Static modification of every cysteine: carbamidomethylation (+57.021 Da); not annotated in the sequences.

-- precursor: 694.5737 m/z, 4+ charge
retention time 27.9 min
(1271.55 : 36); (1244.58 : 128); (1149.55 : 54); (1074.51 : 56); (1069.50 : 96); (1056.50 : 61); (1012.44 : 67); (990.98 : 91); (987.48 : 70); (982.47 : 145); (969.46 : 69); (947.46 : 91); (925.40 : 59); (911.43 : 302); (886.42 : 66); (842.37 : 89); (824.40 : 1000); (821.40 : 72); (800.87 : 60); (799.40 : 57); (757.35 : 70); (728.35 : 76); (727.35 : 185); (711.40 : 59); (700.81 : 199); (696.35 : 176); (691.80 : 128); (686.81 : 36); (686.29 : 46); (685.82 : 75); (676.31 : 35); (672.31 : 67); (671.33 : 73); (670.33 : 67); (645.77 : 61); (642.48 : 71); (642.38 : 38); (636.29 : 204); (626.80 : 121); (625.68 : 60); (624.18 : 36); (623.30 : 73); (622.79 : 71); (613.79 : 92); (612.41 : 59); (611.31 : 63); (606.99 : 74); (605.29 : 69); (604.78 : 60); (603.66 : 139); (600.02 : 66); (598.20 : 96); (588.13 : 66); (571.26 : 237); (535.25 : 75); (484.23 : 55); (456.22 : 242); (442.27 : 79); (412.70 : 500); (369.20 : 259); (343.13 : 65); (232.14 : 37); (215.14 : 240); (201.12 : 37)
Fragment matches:
201.12	internal SL
215.14	b2
232.14	y2
369.20	y3
412.70	y8^2+
456.22	y9^2+
484.23	y4
535.25	y11^2+
571.26	y5
611.31	b6
622.79	b13-H2O^2+
623.30	b13-H2O^2+ isotope
636.29	y13^2+
670.33	y6
691.80	y14-H2O^2+
700.81	y14^2+
727.35	y7
757.35	y15^2+
799.40	b8
800.87	y16^2+
824.40	y8
842.37	y17-H2O^2+
886.42	b9
911.43	y9
969.46	b10-H2O
982.47	y10
987.48	b10
1056.50	b11-H2O
1069.50	y11
1074.51	b11
1244.58	b13-H2O
1271.55	y13
Best candidate: TITSAHTSSTSTSLESDSASPGVSDHGR (prob. 99%)
Elemental formula: C110H179N35O49; Theoretical neutral mass: 2774.2591 Da; Precursor mass error: +2.4 ppm; Share of listed intensity explained: 68%; Cleavages seen: 20 of 27; Protein match: Brefeldin A-inhibited guanine nucleotide-exchange protein 3 (ARFGEF3, Q5TH69); Location: 276-303; Organism: Homo sapiens; Residues the ladder does not order: T1-I2, T3-H6, T7-S8, S16-D17, G27-R28

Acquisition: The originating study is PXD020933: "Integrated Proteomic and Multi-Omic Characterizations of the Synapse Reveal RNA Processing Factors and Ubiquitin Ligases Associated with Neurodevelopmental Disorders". Species in the dataset: Homo sapiens and Mus musculus. Experimental condition: strain: hiPSC-derived induced neurons; material: induced neurons; time: 3 weeks; extract: postsynaptic density fraction. The proteins underwent trypsin digestion. These are HCD spectra acquired on Q Exactive.